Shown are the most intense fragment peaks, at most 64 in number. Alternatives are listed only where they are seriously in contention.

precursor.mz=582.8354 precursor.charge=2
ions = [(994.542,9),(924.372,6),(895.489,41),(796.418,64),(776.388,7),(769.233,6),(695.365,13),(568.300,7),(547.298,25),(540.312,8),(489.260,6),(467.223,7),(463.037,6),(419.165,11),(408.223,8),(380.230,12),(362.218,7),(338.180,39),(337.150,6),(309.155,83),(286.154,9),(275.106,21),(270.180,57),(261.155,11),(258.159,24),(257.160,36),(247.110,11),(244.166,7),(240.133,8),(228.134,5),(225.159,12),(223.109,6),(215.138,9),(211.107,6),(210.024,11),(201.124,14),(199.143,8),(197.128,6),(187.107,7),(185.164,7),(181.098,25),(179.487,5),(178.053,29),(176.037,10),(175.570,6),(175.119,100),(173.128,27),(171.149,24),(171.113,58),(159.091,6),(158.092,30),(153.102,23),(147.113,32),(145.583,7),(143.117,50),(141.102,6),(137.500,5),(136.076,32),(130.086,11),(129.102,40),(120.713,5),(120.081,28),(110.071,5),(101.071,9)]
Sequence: GIVVTGTNIYK, 99%
Mods: none
Calculated mass: 1163.6550 Da
Explained intensity: 36%
Bond coverage: 5 of 10
Taxon: Dictyostelium discoideum
Fragment matches: 129.10 (y(1)-H2O+) | 130.09 (y(1)-NH3+) | 136.08 (Y immonium) | 143.12 (a(2)+) | 147.11 (y(1)+) | 153.10 (b(2)-H2O+) | 171.11 (b(2)+) | 270.18 (b(3)+) | 489.26 (y(9)-NH3++) | 695.37 (y(6)+) | 796.42 (y(7)+) | 895.49 (y(8)+) | 994.54 (y(9)+)

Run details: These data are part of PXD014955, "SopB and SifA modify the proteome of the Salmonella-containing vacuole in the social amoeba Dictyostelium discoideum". Organisms in this study: Dictyostelium discoideum and Salmonella enterica subsp. enterica serovar Typhimurium str. 14028S. Recorded for this sample: fraction: gel slice 1. Proteolysis: trypsin. Mass spectrometer: Q Exactive. Fragmentation method: HCD.